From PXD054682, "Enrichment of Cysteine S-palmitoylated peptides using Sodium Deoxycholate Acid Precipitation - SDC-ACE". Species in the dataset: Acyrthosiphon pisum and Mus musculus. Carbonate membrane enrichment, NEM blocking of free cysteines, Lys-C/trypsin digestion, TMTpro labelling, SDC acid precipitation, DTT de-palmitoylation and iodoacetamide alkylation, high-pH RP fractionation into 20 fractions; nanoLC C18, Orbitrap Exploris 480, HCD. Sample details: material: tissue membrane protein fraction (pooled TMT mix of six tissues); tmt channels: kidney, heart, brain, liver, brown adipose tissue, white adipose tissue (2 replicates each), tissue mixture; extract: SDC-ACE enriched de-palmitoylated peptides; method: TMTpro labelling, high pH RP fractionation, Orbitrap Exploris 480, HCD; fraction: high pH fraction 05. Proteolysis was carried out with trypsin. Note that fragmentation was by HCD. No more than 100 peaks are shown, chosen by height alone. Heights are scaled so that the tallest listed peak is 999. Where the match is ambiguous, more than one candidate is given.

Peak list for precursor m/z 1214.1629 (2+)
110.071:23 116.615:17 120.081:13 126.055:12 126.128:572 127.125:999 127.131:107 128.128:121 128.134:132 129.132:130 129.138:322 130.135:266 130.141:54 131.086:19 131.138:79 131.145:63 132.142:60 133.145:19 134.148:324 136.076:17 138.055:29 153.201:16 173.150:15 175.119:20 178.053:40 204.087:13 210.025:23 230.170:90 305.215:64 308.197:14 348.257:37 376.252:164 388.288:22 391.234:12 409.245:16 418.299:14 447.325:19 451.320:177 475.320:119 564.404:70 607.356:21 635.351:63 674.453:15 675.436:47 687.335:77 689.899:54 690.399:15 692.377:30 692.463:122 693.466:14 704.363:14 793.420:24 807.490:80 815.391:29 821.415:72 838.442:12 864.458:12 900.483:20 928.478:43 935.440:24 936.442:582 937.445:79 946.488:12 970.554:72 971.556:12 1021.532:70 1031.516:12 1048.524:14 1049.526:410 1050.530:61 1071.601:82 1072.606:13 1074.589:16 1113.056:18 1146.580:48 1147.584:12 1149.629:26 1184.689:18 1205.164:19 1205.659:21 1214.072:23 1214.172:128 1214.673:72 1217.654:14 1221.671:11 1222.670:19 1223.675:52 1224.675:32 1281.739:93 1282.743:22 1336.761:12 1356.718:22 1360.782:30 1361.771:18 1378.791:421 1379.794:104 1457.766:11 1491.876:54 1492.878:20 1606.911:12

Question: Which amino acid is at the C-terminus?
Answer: That is lysine (K).

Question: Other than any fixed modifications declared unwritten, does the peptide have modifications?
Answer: Yes, as follows: a TMTpro tag on the N-terminus, carbamidomethylation on C3 and a TMTpro tag on K16.

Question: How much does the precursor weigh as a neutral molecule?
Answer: Subtract 1.00728 from the m/z and multiply the result by 2: 2426.311 Da.

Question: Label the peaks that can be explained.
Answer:
126.128 reporter
127.125 reporter
127.131 reporter
128.128 reporter
128.134 reporter
129.132 reporter
129.138 reporter
130.135 reporter
130.141 reporter
131.138 reporter
131.145 reporter
132.142 reporter
133.145 reporter
134.148 reporter
136.076 imm Y
305.215 tag ion
308.197 internal LPP
348.257 a1
376.252 b1
409.245 internal PPLT
447.325 a2
451.320 y1
475.320 b2
564.404 y2
607.356 a3
635.351 b3
674.453 y3-H2O
675.436 y3-NH3
687.335 internal PPLTYD
689.899 y9^2
690.399 y9^2 13C
692.377 b4
692.463 y3
693.466 y3 13C
793.420 a5
807.490 y4
821.415 b5
936.442 b6
937.445 b6 13C
970.554 y5
971.556 y5 13C
1021.532 a7
1031.516 b7-H2O
1049.526 b7
1050.530 b7 13C
1071.601 y6
1072.606 y6 13C
1146.580 b8
1147.584 b8 13C
1184.689 y7
1205.164 p-H2O^2
1205.659 p-H2O^2 13C
1281.739 y8
1282.743 y8 13C
1356.718 b10
1360.782 y9-H2O
1378.791 y9
1379.794 y9 13C
1457.766 b11
1491.876 y10
1492.878 y10 13C
1606.911 y11

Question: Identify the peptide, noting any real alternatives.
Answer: [TMTpro]-AVC[Carbamidomethyl]GEDLPPLTYDQLK[TMTpro] 99%

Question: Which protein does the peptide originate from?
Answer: Lanosterol 14-alpha demethylase (Cyp51a1, Q8K0C4, Mus musculus), residues 343 to 358.

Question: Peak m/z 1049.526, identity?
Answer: The ion b7 gives the peak at m/z 1049.526; it corresponds to the first 7 residues (AVCGEDL), charge 1+.